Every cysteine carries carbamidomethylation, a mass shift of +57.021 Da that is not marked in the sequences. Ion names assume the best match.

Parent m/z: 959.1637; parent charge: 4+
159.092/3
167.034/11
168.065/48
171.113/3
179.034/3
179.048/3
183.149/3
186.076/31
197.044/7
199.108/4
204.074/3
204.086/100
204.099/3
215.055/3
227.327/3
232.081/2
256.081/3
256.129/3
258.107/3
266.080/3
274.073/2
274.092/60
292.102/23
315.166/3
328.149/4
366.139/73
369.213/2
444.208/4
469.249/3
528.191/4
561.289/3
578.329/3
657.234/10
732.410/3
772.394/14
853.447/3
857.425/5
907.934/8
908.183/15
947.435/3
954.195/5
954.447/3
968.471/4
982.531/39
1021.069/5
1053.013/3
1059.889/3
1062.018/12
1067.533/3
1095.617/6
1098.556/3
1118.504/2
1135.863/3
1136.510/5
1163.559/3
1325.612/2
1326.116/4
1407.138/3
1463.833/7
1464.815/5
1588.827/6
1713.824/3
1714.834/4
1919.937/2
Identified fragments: 315.166 b3 +SVQ; 444.208 b4 +E; 857.425 b8; 168.065 ox HexNAc-2H2O; 186.076 ox HexNAc-H2O; 204.086 ox HexNAc; 274.092 ox NeuAc-H2O; 292.102 ox NeuAc; 366.139 ox HexHexNAc; 528.191 ox Hex2HexNAc; 657.234 ox HexHexNAcNeuAc; 1062.018 Y1++; 1163.559 Y2++; 1325.612 Y4++; 1919.937 Y0; 171.113 internal TP-CO; 199.108 internal TP; 258.107 internal QE; 1326.116 Y4++ isotope
Sequences that fit:
- SVQEIQATFFYFTPN[Glycan:HexNAc4Hex5NeuAc1]K 90%
Modifications: an N-glycan of composition HexNAc4Hex5NeuAc1 on N15 | Chemical formula: C164H249N25O79 | Theoretical neutral mass: 3832.6235 Da | Explained intensity: 63% | Backbone bonds with an ion: 3 of 15 | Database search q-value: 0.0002 | Precursor neutral mass: 3832.626 Da | Order not fixed by the main ion series: S1-Q3, I5-T8, F9-K16

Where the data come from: Sample details: material: plasma. Peptides were produced with trypsin as the protease. Fragmentation type: HCD.